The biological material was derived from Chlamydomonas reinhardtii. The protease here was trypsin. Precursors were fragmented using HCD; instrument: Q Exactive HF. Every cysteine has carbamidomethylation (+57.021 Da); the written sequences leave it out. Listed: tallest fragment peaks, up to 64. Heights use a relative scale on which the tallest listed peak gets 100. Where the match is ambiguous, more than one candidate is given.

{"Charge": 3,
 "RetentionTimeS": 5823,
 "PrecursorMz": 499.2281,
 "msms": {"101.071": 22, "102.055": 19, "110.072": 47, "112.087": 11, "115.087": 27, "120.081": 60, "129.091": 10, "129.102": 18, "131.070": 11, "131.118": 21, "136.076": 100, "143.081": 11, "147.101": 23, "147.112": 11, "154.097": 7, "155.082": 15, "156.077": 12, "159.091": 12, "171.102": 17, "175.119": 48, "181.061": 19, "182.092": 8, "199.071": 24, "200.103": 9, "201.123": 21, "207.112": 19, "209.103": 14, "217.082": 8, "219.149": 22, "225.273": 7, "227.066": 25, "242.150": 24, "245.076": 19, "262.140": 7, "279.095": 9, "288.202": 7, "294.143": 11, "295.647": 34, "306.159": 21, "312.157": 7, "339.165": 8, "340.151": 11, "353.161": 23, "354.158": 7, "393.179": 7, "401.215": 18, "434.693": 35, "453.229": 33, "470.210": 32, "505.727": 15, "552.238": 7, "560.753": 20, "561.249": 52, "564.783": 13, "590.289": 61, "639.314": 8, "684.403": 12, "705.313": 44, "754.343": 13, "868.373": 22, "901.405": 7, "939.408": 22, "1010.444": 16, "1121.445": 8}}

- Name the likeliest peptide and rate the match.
  EDLQAAYDHFMR
How sure: very high

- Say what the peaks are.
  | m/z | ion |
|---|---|
| 136.076 | Imm-Y |
| 590.289 | y4 |
| 120.081 | Imm-F |
| 561.249 | y9-NH3^2+ |
| 175.119 | y1 |
| 110.072 | Imm-H |
| 705.313 | y5 |
| 434.693 | y6^2+ |
| 295.647 | y4^2+ |
| 453.229 | y3 |
| 470.210 | y7^2+ |
| 115.087 | int AA-CO |
| 227.066 | b2-H2O |
| 242.150 | int LQ |
| 353.161 | y5^2+ |
| 101.071 | Imm-Q |
| 939.408 | y7 |
| 868.373 | y6 |
| 306.159 | y2 |
| 560.753 | y9-H2O^2+ |
| 102.055 | a1 |
| 245.076 | b2 |
| 1010.444 | y8 |
| 505.727 | y8^2+ |
| 143.081 | int AA |
| 112.087 | Imm-R-NH3 |
| 340.151 | b3-H2O |
| 279.095 | int YD |
| 200.103 | int QA |
| 217.082 | a2 |

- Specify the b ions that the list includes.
  b2.

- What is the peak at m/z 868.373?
  Identity of m/z 868.373: y6 - the last 6 residues (YDHFMR), charge 1+.